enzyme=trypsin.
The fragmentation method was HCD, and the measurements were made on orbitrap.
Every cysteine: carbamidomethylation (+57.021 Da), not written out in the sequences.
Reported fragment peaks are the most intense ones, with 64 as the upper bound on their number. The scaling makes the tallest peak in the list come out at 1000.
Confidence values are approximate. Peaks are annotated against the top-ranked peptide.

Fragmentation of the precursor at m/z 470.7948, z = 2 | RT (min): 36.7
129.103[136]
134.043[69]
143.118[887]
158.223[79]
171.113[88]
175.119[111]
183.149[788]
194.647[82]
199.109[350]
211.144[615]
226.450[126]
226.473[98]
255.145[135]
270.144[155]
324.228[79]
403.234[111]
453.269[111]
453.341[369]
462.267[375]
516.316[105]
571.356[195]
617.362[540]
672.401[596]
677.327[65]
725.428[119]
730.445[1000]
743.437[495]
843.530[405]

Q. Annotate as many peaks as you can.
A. 175.119 y1 +R, 403.234 y3 +VE, 516.316 y4 +L, 617.362 y5 +T, 730.445 y6 +L, 843.530 y7 +L, 211.144 b2 +PL, 324.228 b3 +L, 183.149 a2

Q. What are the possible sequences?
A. PLLTLVER
Estimated confidence: almost certain

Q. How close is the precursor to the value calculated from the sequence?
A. Calculated m/z 470.7949 implies an error of -0.3 ppm.